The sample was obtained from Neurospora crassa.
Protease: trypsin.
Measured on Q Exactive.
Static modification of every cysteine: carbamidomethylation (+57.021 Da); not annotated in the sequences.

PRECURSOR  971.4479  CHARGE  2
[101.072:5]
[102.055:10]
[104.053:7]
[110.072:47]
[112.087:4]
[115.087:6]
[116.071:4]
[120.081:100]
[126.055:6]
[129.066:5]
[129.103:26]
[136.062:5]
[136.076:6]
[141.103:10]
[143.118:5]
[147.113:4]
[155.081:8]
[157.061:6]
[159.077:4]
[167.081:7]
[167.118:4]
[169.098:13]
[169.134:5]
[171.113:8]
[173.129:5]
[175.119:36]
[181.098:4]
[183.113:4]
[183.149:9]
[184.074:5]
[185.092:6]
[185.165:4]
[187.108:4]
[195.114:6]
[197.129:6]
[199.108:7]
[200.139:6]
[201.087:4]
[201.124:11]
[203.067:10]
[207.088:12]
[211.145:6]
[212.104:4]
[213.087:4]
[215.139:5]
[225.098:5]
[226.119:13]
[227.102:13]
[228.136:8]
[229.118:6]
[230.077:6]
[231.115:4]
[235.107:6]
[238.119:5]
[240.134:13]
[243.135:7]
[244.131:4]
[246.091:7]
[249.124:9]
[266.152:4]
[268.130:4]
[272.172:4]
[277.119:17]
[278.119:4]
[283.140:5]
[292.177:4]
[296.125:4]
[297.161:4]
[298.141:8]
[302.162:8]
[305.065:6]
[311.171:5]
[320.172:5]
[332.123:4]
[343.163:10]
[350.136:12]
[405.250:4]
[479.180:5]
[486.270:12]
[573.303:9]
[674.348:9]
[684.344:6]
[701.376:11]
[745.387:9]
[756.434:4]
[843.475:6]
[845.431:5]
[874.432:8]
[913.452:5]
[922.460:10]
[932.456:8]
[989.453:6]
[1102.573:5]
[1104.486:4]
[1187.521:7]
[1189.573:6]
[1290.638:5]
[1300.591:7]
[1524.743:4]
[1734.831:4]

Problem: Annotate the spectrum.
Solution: 175.119: y1 +R; 701.376: y7; 845.431: y9 +GS; 932.456: y10 +S; 1102.573: y12 +GL; 1189.573: y13 +S; 1290.638: y14 +T; 1524.743: y16 +SF; 305.065: b2 +HS[+79.9663]; 684.344: y7-NH3; 207.088: b2-H3PO4; 320.172: b3-H3PO4; 922.460: prec-H3PO4++; 226.119: int. PGA; 283.140: int. PGAG; 110.072: immonium H; 112.087: immonium R-NH3; 120.081: immonium F

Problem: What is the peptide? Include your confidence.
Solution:
1) HS[+79.9663]ISFTSGLSGSPPGAGFR, 90%
2) HSIS[+79.9663]FTSGLSGSPPGAGFR, 10%

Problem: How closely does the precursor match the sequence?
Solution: The m/z should be 971.4464 in theory, so the error is +1.6 ppm.

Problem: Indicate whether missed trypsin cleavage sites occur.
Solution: It has none.

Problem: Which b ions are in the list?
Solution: b2.

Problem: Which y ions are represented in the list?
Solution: y1, y7, y9, y10, y12, y13, y14 and y16.